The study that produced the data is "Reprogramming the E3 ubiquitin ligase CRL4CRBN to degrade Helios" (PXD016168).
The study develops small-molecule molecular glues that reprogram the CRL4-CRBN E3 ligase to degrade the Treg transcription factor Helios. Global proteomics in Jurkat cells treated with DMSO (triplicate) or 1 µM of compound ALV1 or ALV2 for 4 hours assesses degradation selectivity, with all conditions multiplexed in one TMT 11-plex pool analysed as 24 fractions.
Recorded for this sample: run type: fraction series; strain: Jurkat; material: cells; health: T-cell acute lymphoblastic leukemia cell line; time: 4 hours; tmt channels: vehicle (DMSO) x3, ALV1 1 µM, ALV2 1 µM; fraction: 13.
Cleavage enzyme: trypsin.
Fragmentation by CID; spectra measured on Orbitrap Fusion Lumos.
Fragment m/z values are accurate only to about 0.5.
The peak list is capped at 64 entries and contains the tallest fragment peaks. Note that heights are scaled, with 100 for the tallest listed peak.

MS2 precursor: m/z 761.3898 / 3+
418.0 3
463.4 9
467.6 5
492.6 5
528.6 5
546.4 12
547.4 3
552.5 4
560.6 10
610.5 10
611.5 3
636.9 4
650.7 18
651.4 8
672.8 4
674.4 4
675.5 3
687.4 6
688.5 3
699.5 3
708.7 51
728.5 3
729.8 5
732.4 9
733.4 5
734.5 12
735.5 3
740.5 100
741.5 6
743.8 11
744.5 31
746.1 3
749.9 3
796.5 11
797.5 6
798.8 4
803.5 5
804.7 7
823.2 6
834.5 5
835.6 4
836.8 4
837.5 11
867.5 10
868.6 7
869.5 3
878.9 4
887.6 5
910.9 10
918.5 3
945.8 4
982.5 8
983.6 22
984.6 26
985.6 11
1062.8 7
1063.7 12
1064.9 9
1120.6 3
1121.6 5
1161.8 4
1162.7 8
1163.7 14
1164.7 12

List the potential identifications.
* [+229.1629]-IGSAELSFEHDAWM[+15.9949]SK[+229.1629] (99%)

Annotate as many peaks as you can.
463.4 y2
560.6 y7++
610.5 y3
611.5 y3 13C
687.4 b5
688.5 b5 13C
708.7 b11++
743.8 b12++
796.5 y4
797.5 y4 13C
867.5 y5
868.6 y5 13C
887.6 b7
910.9 b14++
982.5 y6
1163.7 b9
1164.7 b9 13C

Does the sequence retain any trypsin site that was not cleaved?
The peptide contains none.

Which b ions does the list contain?
b5, b7, b9, b11, b12 and b14.

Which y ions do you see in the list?
y2, y3, y4, y5, y6 and y7.